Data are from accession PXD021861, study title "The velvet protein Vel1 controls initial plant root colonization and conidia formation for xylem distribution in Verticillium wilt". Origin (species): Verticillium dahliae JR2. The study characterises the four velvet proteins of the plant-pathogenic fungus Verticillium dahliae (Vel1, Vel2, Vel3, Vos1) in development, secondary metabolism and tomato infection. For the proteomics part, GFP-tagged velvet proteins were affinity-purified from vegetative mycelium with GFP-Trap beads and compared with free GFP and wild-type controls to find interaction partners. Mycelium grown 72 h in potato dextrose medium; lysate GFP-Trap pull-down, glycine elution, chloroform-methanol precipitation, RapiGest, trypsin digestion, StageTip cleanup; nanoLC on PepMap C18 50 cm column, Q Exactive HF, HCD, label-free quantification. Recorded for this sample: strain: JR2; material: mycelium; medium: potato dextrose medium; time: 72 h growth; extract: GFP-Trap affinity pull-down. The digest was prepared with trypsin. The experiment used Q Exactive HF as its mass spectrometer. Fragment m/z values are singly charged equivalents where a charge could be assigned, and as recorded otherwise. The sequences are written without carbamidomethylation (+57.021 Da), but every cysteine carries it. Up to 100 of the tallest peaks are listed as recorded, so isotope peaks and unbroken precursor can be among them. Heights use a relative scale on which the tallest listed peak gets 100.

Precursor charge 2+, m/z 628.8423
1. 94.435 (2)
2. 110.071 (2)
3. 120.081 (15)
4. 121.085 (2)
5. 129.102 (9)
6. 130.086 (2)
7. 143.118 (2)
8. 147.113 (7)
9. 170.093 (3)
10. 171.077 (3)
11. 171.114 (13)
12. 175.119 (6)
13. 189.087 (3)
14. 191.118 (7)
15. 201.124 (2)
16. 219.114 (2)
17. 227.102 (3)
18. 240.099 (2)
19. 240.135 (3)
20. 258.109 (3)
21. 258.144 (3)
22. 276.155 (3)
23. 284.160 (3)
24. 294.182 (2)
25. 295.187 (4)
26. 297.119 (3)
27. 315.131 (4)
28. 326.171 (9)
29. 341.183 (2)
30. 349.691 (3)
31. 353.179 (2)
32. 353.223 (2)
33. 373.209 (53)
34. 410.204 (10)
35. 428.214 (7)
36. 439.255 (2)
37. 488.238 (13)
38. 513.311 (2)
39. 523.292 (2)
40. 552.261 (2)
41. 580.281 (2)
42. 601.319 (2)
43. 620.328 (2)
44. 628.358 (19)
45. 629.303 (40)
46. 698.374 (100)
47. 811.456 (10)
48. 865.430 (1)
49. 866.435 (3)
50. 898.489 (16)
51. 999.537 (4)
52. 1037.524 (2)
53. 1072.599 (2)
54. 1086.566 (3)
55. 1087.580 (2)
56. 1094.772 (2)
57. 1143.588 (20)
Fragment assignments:
129.102,y1-H2O
130.086,y1-NH3
143.118,a2
147.113,y1
171.077,int. ST-H2O
171.114,b2
189.087,int. ST
201.124,int. SI
227.102,int. PE
240.135,b3-H2O
258.144,b3
276.155,y2
326.171,int. PID
341.183,b4-H2O
349.691,y6^2
373.209,y3
428.214,b5-H2O
439.255,int. IPID
488.238,y4
601.319,y5
620.328,precursor-NH3^2
698.374,y6
811.456,y7
898.489,y8
999.537,y9
1086.566,y10
1143.588,y11
Best hit: IGSTSIPIDPEK
Conf.: 0.99
Could also be: none
PTMs: none
Molecular formula: C55H93N13O20
Precursor error: +3.2 ppm
Backbone bonds with an ion: 11 of 11
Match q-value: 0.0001
Precursor neutral mass: 1255.670 Da
Residues the ladder does not order: none